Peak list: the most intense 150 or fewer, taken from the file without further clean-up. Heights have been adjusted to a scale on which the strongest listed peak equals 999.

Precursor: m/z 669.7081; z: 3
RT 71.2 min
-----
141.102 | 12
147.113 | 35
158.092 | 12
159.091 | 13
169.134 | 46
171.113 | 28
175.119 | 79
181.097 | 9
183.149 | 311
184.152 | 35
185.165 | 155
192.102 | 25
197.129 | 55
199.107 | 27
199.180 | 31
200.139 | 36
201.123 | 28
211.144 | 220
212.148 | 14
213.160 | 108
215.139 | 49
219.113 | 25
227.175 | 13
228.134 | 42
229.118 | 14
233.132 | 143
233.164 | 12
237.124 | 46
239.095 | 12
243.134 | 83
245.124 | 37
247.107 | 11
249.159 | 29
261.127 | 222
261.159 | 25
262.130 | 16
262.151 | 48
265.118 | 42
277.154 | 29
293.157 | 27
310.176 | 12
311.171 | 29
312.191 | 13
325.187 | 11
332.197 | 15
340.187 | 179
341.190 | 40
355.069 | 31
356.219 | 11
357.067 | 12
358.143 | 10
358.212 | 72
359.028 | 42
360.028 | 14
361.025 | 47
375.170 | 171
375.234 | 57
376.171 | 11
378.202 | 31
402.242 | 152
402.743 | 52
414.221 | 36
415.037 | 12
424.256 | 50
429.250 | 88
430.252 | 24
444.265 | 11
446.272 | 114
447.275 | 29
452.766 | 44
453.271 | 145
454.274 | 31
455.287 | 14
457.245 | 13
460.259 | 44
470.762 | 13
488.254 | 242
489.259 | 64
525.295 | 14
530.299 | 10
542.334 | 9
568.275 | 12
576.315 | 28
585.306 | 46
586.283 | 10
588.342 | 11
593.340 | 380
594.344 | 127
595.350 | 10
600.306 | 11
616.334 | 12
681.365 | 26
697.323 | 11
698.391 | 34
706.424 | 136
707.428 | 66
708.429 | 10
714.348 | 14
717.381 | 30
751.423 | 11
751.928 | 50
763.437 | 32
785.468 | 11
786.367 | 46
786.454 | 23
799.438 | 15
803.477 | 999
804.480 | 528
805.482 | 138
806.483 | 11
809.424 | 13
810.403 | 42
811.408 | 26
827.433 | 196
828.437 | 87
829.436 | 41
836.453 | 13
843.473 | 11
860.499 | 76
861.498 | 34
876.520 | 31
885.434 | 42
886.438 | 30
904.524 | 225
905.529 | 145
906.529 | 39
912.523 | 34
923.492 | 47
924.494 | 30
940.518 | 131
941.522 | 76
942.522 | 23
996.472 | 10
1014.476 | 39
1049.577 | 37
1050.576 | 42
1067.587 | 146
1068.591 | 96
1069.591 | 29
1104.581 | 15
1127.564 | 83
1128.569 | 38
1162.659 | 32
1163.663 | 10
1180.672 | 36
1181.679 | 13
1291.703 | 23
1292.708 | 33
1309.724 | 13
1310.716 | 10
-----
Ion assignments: 158.09 = y1-17, 171.11 = int. TP-28, 175.12 = y1, 181.10 = int. TP-18, 183.15 = int. LP-28, 184.15 = int. LP-28 M+1, 197.13 = b2-64, 199.11 = int. TP, 200.14 = int. LN-28, 201.12 = int. IS, 211.14 = int. LP, 212.15 = int. LP M+1, 215.14 = int. LE-28, 219.11 = int. FA, 228.13 = int. LN, 233.13 = a2, 233.16 = int. IF-28, 237.12 = int. YT-28, 243.13 = int. LE, 245.12 = y2-17, 247.11 = int. YT-18, 249.16 = int. LY-28, 261.13 = b2, 261.16 = int. IF, 262.13 = b2 M+1, 262.15 = y2, 265.12 = int. YT, 277.15 = int. LY, 311.17 = b3-64, 312.19 = int. TPI, 325.19 = int. NLP, 332.20 = int. IFA, 340.19 = int. PLE, 341.19 = int. PLE M+1, 356.22 = int. LEL, 358.14 = b3-17, 358.21 = y3-17, 375.17 = b3, 375.23 = y3, 376.17 = b3 M+1, 378.20 = int. LYT, 402.24 = y7^2+, 402.74 = y7^2+ M+1, 424.26 = b4-64, 429.25 = y4-17, 430.25 = y4-17 M+1, 446.27 = y4, 447.28 = y4 M+1, 452.77 = y8^2+, 453.27 = int. LPLE, 454.27 = int. LPLE M+1, 460.26 = a4, 488.25 = b4, 489.26 = b4 M+1, 525.30 = y9-18^2+, 542.33 = int. PIFAI, 568.28 = b5-17, 576.32 = y5-17, 585.31 = b5, 593.34 = y5, 594.34 = y5 M+1, 595.35 = y5 M+2, 616.33 = int. PLELY, 681.37 = b6-17, 698.39 = b6, 706.42 = y6, 707.43 = y6 M+1, 708.43 = y6 M+2, 717.38 = int. PLELYT, 751.42 = y13-18^2+, 763.44 = b7-64, 785.47 = y7-18, 786.45 = y7-17, 799.44 = a7, 803.48 = y7, 804.48 = y7 M+1, 805.48 = y7 M+2, 806.48 = y7 M+3, 809.42 = b7-18, 810.40 = b7-17, 811.41 = b7-17 M+1, 827.43 = b7, 828.44 = b7 M+1, 829.44 = b7 M+2, 876.52 = b8-64, 904.52 = y8, 905.53 = y8 M+1, 906.53 = y8 M+2, 912.52 = a8, 923.49 = b8-17, 924.49 = b8-17 M+1, 940.52 = b8, 941.52 = b8 M+1, 942.52 = b8 M+2, 1049.58 = y9-18, 1050.58 = y9-18 M+1, 1067.59 = y9, 1068.59 = y9 M+1, 1069.59 = y9 M+2, 1162.66 = y10-18, 1163.66 = y10-18 M+1, 1180.67 = y10, 1181.68 = y10 M+1, 1291.70 = y11-18, 1292.71 = y11-18 M+1, 1309.72 = y11
ID: M[Oxidation]LNLPLELYTPIFAISR
Reliability: secure, 99%
Chemical formula: C94H151N21O25S | Calculated monoisotopic mass: 2006.0911 Da | Cleavages seen: 15 of 16 | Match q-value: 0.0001 | Precursor neutral mass: 2006.102 Da | Residues whose order the peaks leave open: M1-L2

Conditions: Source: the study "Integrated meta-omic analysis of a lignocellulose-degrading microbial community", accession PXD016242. The sample: organism: SEM1b microbial consortium (Ruminiclostridium thermocellum, Coprothermobacter proteolyticus, Methanothermobacter thermautotrophicus and others); material: cells from culture; medium: spruce cellulose medium; time: 23 h. Proteolytic enzyme: trypsin. Instrument: Q Exactive, HCD.